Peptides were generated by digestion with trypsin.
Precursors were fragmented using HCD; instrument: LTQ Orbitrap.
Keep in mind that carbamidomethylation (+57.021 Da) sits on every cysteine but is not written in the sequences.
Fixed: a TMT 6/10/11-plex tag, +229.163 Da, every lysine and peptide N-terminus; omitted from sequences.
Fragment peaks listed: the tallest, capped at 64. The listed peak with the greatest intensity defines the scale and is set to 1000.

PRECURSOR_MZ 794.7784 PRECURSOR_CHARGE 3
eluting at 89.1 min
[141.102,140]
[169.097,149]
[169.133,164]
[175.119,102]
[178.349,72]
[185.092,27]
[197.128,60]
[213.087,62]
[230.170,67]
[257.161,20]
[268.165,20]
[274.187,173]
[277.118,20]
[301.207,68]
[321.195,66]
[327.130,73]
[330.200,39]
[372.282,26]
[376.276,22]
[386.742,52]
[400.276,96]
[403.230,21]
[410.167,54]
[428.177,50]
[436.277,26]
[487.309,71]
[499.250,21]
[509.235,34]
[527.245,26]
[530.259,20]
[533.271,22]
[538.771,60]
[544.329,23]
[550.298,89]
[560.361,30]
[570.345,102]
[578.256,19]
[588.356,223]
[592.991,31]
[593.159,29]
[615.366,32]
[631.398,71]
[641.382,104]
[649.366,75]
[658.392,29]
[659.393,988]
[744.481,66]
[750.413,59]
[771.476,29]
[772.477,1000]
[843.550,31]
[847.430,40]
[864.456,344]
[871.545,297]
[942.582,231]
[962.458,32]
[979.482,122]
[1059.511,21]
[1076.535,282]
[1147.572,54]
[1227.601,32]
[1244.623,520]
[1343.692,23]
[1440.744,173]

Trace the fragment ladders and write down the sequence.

Precursor neutral mass is 2381.313 Da (m/z 794.7784, charge state 3+).

The y ladder begins at 19.018 (water plus a proton) and is read from the C-terminus:
y1 175.119: +156.101 = R
y2 274.187: +99.068 = V
y3 403.230: +129.043 = E
y4 550.298: +147.068 = F
y5 649.366: +99.068 = V
y6 750.413: +101.047 = T
y7 864.456: +114.043 = N
y8 979.482: +115.026 = D
y9 1076.535: +97.053 = P
y10 1147.572: +71.037 = A
y11 1244.623: +97.051 = P
y12 1343.692: +99.069 = V
y13 1440.744: +97.052 = P
Going from the last y ion to the whole peptide (MH+): 941.58 = a gap of unknown composition

b ladder as read from the N-terminus, with a proton (1.007) as the base:
b1 301.207: +300.200 = A with the terminal +229.16
b2 400.276: +99.069 = V
b3 487.309: +87.033 = S
b4 588.356: +101.047 = T
b5 659.393: +71.037 = A
b6 772.477: +113.084 = L/I
b7 871.545: +99.068 = V
b8 942.582: +71.037 = A

With a calculated mass of 2381.316 Da, AVSTALVAPVPAPDNTVFEVR is the matched peptide. Note that the steps do not separate L from I.

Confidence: confident, 99%
What each peak is: 175.119 [y1] | 274.187 [y2] | 403.230 [y3] | 550.298 [y4] | 649.366 [y5] | 750.413 [y6] | 864.456 [y7] | 979.482 [y8] | 1076.535 [y9] | 538.771 [y9++] | 1147.572 [y10] | 1244.623 [y11] | 1343.692 [y12] | 1440.744 [y13] | 301.207 [b1] | 400.276 [b2] | 487.309 [b3] | 588.356 [b4] | 659.393 [b5] | 772.477 [b6] | 871.545 [b7] | 942.582 [b8] | 257.161 [y2-NH3] | 533.271 [y4-NH3] | 847.430 [y7-NH3] | 962.458 [y8-NH3] | 1059.511 [y9-NH3] | 530.259 [y9-NH3++] | 1227.601 [y11-NH3] | 570.345 [b4-H2O] | 641.382 [b5-H2O] | 372.282 [a2] | 560.361 [a4] | 631.398 [a5] | 744.481 [a6] | 843.550 [a7] | 141.102 [int. AP-CO] | 169.097 [int. AP] | 169.133 [int. PV-CO] | 185.092 [int. PD-CO] | 197.128 [int. PV] | 213.087 [int. PD] | 268.165 [int. VAP] | 277.118 [int. FE] | 327.130 [int. PDN] | 428.177 [int. PDNT] | 527.245 [int. PDNTV] | 230.170 [whole tag]